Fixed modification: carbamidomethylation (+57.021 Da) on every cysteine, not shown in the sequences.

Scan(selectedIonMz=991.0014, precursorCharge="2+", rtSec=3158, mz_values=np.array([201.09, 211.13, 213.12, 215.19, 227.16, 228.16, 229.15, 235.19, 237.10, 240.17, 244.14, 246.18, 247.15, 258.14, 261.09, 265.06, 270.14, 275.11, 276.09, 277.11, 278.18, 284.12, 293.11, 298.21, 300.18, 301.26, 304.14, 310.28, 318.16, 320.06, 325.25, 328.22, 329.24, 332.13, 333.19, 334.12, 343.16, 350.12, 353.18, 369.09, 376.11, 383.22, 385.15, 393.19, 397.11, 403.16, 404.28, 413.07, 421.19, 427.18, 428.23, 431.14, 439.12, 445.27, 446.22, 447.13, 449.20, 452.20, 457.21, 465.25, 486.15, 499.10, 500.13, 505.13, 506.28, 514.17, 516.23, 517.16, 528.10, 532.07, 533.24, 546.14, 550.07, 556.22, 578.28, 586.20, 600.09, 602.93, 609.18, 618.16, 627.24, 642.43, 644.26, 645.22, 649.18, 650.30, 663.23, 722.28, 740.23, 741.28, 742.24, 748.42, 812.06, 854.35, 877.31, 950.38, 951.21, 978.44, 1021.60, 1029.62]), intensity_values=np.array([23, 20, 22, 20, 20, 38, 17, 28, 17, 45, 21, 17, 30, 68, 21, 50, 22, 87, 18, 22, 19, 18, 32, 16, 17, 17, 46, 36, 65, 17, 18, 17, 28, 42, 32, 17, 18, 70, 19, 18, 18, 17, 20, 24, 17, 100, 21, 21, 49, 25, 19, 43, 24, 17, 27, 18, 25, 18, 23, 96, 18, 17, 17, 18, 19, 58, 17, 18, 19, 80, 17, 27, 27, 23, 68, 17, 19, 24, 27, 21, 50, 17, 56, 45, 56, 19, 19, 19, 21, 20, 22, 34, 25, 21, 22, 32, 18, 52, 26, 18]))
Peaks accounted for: 261.09 [y3 +GGK], 318.16 [y4 +G], 465.25 [y5 +F], 578.28 [y6 +L], 748.42 [y8 +VA], 978.44 [y10 +TE], 602.93 [y12²⁺ +PE], 293.11 [b2 +EY], 350.12 [b3 +G], 449.20 [b4 +V], 663.23 [b6 +TI], 244.14 [y3-NH3], 300.18 [y4-H2O], 275.11 [b2-H2O], 332.13 [b3-H2O], 431.14 [b4-H2O], 265.06 [a2], 421.19 [a4]
Interpretation: EYGVTINPETEVALFGGGK (confidence 0.99)
Modifications: none; Monoisotopic mass: 1979.9840 Da; Mass error: +2.1 ppm; Matched intensity: 28%; Backbone bonds with an ion: 11 of 18; Source protein: Transaminase BacF (bacF, P39643)

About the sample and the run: The sample was obtained from Bacillus subtilis subsp. subtilis NCIB 3610 = ATCC 6051 = DSM 10. Sample details: strain: NCIB 3610; material: pellicle biofilm cells; time: 28 h. Protease for the digest: trypsin. The data were collected using HCD fragmentation. Fragment masses are of low resolution, good to about 0.5 m/z.